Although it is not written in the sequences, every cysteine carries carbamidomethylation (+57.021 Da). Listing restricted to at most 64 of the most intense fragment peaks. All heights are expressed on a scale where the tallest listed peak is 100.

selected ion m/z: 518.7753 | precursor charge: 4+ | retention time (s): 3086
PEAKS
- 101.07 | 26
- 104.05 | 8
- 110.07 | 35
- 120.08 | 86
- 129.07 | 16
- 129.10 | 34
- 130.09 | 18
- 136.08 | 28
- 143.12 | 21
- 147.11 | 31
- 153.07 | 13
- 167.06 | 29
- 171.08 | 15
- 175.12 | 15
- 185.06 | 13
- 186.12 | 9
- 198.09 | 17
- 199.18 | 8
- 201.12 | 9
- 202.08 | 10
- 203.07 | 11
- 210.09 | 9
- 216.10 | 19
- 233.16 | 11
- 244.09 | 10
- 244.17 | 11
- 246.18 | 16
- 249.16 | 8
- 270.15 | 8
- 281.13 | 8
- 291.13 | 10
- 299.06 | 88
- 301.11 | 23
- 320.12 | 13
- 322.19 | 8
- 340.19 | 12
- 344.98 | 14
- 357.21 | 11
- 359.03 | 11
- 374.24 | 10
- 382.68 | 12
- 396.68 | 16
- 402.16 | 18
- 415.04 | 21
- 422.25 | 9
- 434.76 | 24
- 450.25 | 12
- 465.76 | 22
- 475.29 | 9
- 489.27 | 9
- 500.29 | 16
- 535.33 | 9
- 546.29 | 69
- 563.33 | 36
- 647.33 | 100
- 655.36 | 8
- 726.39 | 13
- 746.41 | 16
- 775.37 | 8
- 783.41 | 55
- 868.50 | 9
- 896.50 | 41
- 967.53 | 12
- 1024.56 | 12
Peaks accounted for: 647.33 is y6 | 546.29 is y5 | 783.41 is b8 | 896.50 is b9 | 563.33 is b6 | 110.07 is immonium H | 129.10 is y1-H2O | 147.11 is y1 | 136.08 is immonium Y | 101.07 is a2 | 301.11 is int. GDQ | 216.10 is int. TN | 130.09 is y1-NH3 | 402.16 is int. TGDQ | 198.09 is int. TN-H2O | 129.07 is b2 | 746.41 is y7 | 246.18 is y2 | 726.39 is b7 | 450.25 is b5 | 1024.56 is b11 | 967.53 is b10 | 357.21 is y3-NH3 | 374.24 is y3 | 244.09 is int. DQ | 489.27 is y4 | 535.33 is a6 | 422.25 is a5 | 201.12 is int. VT | 868.50 is a9 | 322.19 is int. IAH
Peptide call: AGIAHLYGIAGSTNVTGDQVK (confidence 0.99)
Modifications: none
Calculated monoisotopic mass: 2071.0698 Da
Share of listed intensity explained: 56%
Protein match: Fructose-1,6-bisphosphatase 1 (FBP1, P09467)
Residues: 52-72
Measured neutral mass: 2071.072 Da

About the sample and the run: The sample was prepared from Homo sapiens. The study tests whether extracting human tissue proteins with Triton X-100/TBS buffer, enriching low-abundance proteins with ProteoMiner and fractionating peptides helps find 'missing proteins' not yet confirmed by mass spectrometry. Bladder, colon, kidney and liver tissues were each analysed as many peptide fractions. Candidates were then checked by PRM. The proteins underwent trypsin digestion. The technique used to fragment the peptides was HCD.